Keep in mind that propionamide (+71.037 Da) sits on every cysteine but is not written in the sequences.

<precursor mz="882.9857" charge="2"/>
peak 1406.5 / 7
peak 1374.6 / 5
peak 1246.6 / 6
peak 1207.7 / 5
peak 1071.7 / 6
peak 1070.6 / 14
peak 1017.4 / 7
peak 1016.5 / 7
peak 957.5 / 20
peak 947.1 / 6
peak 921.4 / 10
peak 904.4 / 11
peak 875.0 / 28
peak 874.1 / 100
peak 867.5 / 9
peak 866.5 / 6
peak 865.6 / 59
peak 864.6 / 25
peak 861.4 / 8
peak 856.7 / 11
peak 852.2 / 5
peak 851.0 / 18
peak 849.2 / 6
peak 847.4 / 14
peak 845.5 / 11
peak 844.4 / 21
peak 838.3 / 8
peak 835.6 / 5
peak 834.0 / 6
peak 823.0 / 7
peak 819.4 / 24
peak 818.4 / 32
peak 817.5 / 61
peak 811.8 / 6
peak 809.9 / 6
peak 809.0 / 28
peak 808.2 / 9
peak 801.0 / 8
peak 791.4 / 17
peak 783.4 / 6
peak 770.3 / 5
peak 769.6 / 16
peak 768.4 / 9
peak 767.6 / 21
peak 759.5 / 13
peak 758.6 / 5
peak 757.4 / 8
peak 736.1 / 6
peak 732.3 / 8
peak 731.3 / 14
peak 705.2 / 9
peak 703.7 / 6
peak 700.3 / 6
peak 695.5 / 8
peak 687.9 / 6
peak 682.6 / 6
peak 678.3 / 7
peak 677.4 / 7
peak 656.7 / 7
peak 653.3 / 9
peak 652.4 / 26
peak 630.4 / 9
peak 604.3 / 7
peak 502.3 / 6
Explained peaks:
502.3 → y5
630.4 → y7 +GA
731.3 → y8 +T
844.4 → y9 +L
957.5 → y10 +I
1070.6 → y11 +I
1207.7 → y12 +H
604.3 → y12²⁺
705.2 → y14²⁺ +NS
769.6 → y15²⁺ +E
808.2 → b7
921.4 → b8 +I
677.4 → b6-H2O
678.3 → b6-NH3
791.4 → b7-NH3
904.4 → b8-NH3
1016.5 → b9-H2O
1246.6 → b12-NH3
1374.6 → b14-NH3
874.1 → precursor-H2O²⁺
732.3 → y8 isotope
845.5 → y9 isotope
1071.7 → y11 isotope
Sequences that fit:
- QVENSHIILTGAGALNK, probability 50%
- QVENSHLILTGAGALNK, probability 50%
These differ only by I and L, which have the same mass.
Neutral mass: 1763.957 Da

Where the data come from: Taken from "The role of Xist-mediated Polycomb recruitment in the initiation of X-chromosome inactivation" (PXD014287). Source species: Mus musculus. Experimental condition: strain: male embryonic stem cells, Xist-TetOP; material: differentiating embryonic stem cells; treatment: doxycycline (Xist induction); dose: 1.5 µg/ml; time: day 3 of differentiation; medium: LIF withdrawal differentiation medium (DMEM, 10% FBS); extract: Xist ChIRP pull-down, SDS-PAGE separated. Protease: trypsin. What were the spectra measured on? LTQ Orbitrap Velos. Low-resolution MS/MS; allow 0.5 m/z on fragment masses.